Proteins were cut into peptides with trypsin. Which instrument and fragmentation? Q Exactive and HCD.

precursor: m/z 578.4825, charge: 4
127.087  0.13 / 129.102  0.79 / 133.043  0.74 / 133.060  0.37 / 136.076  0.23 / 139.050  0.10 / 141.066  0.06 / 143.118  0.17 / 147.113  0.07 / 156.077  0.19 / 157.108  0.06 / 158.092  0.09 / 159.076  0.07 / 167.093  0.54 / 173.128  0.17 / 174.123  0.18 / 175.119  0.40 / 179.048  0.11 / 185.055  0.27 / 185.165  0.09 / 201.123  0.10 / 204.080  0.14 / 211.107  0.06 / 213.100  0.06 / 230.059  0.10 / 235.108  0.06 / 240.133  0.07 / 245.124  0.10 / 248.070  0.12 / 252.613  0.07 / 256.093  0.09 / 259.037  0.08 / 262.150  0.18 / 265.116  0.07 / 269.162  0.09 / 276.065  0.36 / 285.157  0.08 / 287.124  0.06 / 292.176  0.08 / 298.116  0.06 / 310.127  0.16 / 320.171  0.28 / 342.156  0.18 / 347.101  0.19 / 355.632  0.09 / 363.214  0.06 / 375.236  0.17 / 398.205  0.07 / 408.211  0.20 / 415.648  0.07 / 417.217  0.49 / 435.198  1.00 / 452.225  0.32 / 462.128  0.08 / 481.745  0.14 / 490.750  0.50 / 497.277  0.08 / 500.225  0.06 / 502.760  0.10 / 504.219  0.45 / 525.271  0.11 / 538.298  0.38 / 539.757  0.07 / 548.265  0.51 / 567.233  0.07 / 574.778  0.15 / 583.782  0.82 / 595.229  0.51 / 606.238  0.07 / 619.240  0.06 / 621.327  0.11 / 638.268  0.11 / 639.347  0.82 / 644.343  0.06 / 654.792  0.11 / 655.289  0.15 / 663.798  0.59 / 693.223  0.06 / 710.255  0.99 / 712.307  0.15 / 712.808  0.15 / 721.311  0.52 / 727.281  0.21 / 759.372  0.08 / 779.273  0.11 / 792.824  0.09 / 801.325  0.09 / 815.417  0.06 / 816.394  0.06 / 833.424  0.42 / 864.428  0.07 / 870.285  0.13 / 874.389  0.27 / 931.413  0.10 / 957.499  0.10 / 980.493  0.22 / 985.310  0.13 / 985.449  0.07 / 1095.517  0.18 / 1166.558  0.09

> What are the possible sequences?
RYDC(+57.02)DC(+57.02)DC(+57.02)ADFH(+57.02)TYLSR
Chance of being right: 0.90

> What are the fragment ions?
{"133.043": "imm C(cam)", "136.076": "imm Y", "157.108": "y1-H2O", "158.092": "y1-NH3", "173.128": "internal LS-CO", "175.119": "y1", "201.123": "internal LS", "245.124": "y2-NH3", "248.070": "internal DC(+57.02)-CO", "262.150": "y2", "265.116": "internal TY", "276.065": "internal DC(+57.02)", "292.176": "a2", "298.116": "b4++", "320.171": "b2", "342.156": "internal FH(+57.02)", "347.101": "internal DC(+57.02)A", "355.632": "b5++", "375.236": "y3", "408.211": "y6-H2O++", "417.217": "y6++", "435.198": "b3", "462.128": "internal DC(+57.02)AD", "481.745": "y7-H2O++", "490.750": "y7++", "538.298": "y4", "548.265": "y8++", "567.233": "a4", "574.778": "y9-H2O++", "583.782": "y9++", "595.229": "b4", "639.347": "y5", "654.792": "y10-H2O++", "655.289": "y10-NH3++", "663.798": "y10++", "693.223": "b5-NH3", "710.255": "b5", "712.307": "y11-H2O++", "712.808": "y11-H2O++ isotope", "721.311": "y11++", "801.325": "y12++", "815.417": "y6-H2O", "816.394": "y6-NH3", "833.424": "y6", "870.285": "b6", "980.493": "y7", "985.310": "b7", "1095.517": "y8", "1166.558": "y9"}

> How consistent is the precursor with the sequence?
m/z (calc) = 578.4795; error = +5.2 ppm.

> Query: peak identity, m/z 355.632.
m/z 355.632 is due to b5++, that is, the first 5 residues (RYDCD), charge 2+.